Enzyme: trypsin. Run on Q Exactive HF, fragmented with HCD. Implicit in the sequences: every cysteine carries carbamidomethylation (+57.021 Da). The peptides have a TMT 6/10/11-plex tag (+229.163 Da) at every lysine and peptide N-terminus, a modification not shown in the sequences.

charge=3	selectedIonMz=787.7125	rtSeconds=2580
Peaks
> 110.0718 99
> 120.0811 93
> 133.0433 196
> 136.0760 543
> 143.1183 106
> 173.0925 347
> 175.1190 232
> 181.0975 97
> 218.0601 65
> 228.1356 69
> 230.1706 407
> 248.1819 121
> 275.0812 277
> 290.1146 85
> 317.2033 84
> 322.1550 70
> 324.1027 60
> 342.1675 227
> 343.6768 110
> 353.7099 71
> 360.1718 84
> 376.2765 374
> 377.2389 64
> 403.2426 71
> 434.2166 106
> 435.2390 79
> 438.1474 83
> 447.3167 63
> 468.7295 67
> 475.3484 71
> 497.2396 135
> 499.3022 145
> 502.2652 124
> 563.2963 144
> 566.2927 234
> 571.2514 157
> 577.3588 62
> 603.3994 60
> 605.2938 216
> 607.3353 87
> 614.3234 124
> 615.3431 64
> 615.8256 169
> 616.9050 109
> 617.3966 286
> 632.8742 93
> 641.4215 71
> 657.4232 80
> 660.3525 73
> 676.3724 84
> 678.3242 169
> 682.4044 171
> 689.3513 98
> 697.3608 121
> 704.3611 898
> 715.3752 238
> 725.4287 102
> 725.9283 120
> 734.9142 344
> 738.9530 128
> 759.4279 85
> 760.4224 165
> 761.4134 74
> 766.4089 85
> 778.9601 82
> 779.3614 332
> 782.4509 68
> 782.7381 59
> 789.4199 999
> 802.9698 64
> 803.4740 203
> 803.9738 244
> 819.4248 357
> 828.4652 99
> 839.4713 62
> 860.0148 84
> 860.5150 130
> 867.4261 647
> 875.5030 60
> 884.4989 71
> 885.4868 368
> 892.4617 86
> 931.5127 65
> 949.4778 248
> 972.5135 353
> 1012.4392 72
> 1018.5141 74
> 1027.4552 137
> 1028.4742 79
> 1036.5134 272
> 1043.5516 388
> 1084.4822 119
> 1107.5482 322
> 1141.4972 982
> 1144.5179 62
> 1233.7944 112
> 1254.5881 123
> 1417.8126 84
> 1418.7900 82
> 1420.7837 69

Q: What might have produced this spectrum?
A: NCTVYCGGIASGLTDQLM[Oxidation]R (99%)

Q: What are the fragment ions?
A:
  175.1190 y1
  322.1550 y2
  435.2390 y3
  563.2963 y4
  678.3242 y5
  892.4617 y7
  949.4778 y8
  1036.5134 y9
  1107.5482 y10
  605.2938 b3
  704.3611 b4
  867.4261 b5
  1027.4552 b6
  1084.4822 b7
  1141.4972 b8
  1254.5881 b9
  499.3022 y4-CH4SO
  614.3234 y5-CH4SO
  715.3752 y6-CH4SO
  972.5135 y9-CH4SO
  1043.5516 y10-CH4SO
  228.1356 GGI internal
  275.0812 CGG internal
  438.1474 YCGG internal
  133.0433 imm C(cam)
  136.0760 imm Y
  230.1706 whole tag